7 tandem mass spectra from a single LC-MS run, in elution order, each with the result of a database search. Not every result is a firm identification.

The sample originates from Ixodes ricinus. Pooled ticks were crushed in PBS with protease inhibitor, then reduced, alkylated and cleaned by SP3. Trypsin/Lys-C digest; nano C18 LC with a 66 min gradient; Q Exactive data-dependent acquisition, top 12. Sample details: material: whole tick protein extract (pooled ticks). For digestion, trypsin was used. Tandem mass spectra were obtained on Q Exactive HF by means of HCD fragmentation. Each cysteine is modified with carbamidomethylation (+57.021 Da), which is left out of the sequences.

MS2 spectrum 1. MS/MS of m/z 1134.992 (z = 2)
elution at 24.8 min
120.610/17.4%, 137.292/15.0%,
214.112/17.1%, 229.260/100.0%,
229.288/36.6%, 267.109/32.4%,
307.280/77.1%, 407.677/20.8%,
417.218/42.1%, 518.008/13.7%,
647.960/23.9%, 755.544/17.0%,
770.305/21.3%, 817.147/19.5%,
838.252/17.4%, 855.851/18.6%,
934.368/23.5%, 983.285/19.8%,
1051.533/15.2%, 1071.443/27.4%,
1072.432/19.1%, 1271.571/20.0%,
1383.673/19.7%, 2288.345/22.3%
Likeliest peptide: HETTGEDGAVTVHEESGDGQGR with an M+1 precursor - 90%
Matched intensity: 25% | Backbone bonds with an ion: 6 of 21 | Neutral mass: 2267.969 Da (M+1 peak)
Peak annotations: 417.218 is y4, 267.109 is b2, 1071.443 is y10, 934.368 is y9, 770.305 is b7, 1271.571 is y12

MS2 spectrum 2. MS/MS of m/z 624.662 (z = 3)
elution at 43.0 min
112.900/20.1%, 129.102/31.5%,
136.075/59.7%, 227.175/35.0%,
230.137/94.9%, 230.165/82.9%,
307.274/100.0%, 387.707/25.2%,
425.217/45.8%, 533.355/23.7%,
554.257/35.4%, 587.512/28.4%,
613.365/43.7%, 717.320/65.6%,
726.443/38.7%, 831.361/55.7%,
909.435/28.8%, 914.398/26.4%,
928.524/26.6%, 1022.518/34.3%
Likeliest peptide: KGVLNTISNLNYEYSR with an M+1 precursor - 90%
Matched intensity: 38% | Backbone bonds with an ion: 6 of 15 | Neutral mass: 1870.964 Da (M+1 peak)
Peak annotations: 717.320 is y5, 136.075 is Imm-Y, 831.361 is y6, 425.217 is y3, 613.365 is b6, 726.443 is b7, 554.257 is y4

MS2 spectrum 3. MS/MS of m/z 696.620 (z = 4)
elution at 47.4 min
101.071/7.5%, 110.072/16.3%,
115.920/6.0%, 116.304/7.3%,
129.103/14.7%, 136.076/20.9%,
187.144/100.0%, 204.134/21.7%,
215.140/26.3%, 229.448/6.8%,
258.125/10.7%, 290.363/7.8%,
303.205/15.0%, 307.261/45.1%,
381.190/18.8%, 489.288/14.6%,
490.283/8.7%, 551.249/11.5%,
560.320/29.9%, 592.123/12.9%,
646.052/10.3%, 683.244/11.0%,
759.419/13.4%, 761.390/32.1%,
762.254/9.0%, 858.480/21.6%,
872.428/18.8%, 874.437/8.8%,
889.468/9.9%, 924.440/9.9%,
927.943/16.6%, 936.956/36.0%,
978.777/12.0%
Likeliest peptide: AATHPPALVVLSHTPEGSQDTIAWVGK with an M+1 precursor - 90%
Matched intensity: 30% | Backbone bonds with an ion: 8 of 26 | Neutral mass: 2782.451 Da (M+1 peak)
Peak annotations: 560.320 is y5, 204.134 is y2, 858.480 is b9, 381.190 is b4, 110.072 is Imm-H, 303.205 is y3, 129.103 is y1-H2O, 489.288 is y4, 759.419 is b8, 889.468 is y8, 101.071 is Imm-Q

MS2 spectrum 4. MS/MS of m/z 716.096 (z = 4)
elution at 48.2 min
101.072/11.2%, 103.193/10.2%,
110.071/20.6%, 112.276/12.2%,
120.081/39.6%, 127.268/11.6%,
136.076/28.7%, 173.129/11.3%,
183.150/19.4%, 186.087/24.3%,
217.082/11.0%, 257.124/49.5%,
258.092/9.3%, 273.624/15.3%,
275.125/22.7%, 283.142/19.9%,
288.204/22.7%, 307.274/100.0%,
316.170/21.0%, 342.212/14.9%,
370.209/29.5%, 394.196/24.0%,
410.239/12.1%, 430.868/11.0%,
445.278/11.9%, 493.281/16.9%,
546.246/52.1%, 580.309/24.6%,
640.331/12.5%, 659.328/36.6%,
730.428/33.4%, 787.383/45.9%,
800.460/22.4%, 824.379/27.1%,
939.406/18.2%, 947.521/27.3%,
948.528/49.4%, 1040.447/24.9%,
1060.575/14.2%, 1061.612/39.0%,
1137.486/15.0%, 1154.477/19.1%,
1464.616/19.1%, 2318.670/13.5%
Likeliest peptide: HHAAEIQPLAQTVYFNTDEDYELR with an M+1 precursor - 90%
Matched intensity: 44% | Backbone bonds with an ion: 10 of 23 | Neutral mass: 2860.355 Da (M+1 peak)
Peak annotations: 546.246 is b5, 787.383 is b7, 120.081 is Imm-F, 659.328 is b6, 136.076 is Imm-Y, 824.379 is y6, 1040.447 is y8, 580.309 is y4, 394.196 is b7^2+, 275.125 is b2, 288.204 is y2, 110.071 is Imm-H, 1464.616 is y11, 939.406 is y7, 273.624 is b5^2+, 640.331 is b12-H2O^2+, 410.239 is QPLA internal, 101.072 is Imm-Q, 217.082 is TD internal

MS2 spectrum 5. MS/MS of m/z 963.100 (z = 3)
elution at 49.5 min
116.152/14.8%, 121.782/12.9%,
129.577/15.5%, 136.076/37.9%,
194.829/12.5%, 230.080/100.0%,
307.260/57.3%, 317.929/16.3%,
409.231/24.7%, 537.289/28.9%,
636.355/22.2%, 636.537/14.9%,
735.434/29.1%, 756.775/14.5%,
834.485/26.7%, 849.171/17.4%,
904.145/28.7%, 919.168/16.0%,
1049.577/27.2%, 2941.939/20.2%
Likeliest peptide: SCNTM[Oxidation]STDVDDGVEYFNTVVVQPHR with an M+1 precursor - 90%
Matched intensity: 37% | Backbone bonds with an ion: 6 of 24 | Neutral mass: 2886.278 Da (M+1 peak)
Peak annotations: 136.076 is Imm-Y, 735.434 is y6, 537.289 is y4, 1049.577 is y9, 834.485 is y7, 409.231 is y3, 636.355 is y5

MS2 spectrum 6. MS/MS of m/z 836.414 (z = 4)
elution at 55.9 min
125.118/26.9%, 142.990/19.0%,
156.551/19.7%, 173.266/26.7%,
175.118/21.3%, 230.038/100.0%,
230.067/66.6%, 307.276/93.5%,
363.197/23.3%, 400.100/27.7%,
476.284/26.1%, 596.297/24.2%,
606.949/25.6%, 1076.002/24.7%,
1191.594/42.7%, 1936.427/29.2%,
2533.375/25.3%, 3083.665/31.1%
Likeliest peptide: ATDKHPPTDFGDLNTLVNVDPEDQFVISTR with an M+1 precursor - 60%
Neutral mass: 3341.627 Da (M+1 peak)
Peak annotations: 1191.594 is y10, 476.284 is y4, 1076.002 is b20^2+, 596.297 is y10^2+, 363.197 is y3, 175.118 is y1

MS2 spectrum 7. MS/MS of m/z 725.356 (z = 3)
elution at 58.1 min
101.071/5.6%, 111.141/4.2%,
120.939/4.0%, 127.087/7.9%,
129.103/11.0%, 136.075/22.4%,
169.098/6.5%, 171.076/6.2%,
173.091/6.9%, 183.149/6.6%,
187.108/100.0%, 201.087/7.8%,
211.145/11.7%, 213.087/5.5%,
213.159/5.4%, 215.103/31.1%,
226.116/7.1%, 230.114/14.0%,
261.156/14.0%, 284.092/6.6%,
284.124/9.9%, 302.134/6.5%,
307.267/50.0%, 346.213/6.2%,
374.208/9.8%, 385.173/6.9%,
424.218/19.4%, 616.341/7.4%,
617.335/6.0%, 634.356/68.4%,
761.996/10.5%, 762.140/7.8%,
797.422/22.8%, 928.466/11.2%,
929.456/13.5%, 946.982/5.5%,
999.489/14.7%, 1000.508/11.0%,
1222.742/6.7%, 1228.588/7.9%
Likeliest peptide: DVSTAETQLTQAMYPLYNK with an M+1 precursor - 99%
Matched intensity: 71% | Backbone bonds with an ion: 9 of 18 | Neutral mass: 2173.046 Da (M+1 peak)
Peak annotations: 187.108 is a2, 634.356 is y5, 215.103 is b2, 797.422 is y6, 136.075 is Imm-Y, 424.218 is y3, 999.489 is y8, 230.114 is TQ internal, 261.156 is y2, 211.145 is PL internal, 928.466 is y7, 129.103 is y1-H2O, 284.124 is b3-H2O, 374.208 is YPL internal, 1228.588 is y10, 201.087 is AE internal, 173.091 is TA internal, 385.173 is b4-H2O, 183.149 is PL-CO internal, 302.134 is b3, 617.335 is y5-NH3, 101.071 is Imm-Q